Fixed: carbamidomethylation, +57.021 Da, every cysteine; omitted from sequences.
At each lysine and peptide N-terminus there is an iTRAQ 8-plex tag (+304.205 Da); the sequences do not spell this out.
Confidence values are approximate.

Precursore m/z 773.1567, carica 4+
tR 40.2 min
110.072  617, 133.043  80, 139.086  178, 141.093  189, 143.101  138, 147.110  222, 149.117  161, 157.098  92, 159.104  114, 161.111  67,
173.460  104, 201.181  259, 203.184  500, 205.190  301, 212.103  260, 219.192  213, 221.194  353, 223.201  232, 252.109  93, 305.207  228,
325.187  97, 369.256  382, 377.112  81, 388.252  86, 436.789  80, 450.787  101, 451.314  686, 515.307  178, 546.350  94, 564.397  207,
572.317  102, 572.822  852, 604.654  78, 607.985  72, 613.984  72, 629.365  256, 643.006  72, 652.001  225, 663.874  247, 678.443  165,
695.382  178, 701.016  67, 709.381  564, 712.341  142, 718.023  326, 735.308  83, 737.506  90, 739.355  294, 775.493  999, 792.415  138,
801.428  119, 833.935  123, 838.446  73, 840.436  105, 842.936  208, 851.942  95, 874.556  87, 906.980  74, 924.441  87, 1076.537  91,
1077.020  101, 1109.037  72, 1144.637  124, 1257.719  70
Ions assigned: 110.072 -> imm H, 133.043 -> imm C(cam), 212.103 -> internal-PN, 252.109 -> internal-HN, 325.187 -> internal-PNI, 369.256 -> b1²⁺, 377.112 -> internal-NM(ox)D, 388.252 -> y4²⁺, 450.787 -> b2²⁺, 451.314 -> y1, 515.307 -> b3²⁺, 564.397 -> y2, 572.822 -> b4²⁺, 613.984 -> b10³⁺, 629.365 -> b5²⁺, 652.001 -> b11³⁺, 678.443 -> y3, 701.016 -> b12³⁺, 709.381 -> b6²⁺, 737.506 -> b1, 739.355 -> b13³⁺, 775.493 -> y4, 792.415 -> b8-H2O²⁺, 801.428 -> b8²⁺, 842.936 -> b9-H2O²⁺, 851.942 -> b9²⁺, 874.556 -> y5, 1144.637 -> b4, 1257.719 -> b5
Ranking:
1. KYEDICPSTHNM(ox)DVPNIK: confident, 99%
Mods: oxidation on M12; Theoretical neutral mass: 3088.6090 Da; Bond coverage: 16 of 17; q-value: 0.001; Measured neutral mass: 3088.598 Da; Order not shown by the fragments: P7-S8

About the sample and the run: The sample originates from Sus scrofa domesticus. Sample details: run type: fraction series; strain: Duroc x Landrace x Large White crossbred; material: longissimus dorsi skeletal muscle; multiplexed diets: control (1.31% lysine), lysine deficiency (0.83% lysine), lysine rescue, pooled reference; fraction: 12. Enzymatic digestion was performed using trypsin. The spectra come from Orbitrap Fusion, and fragmentation was by HCD.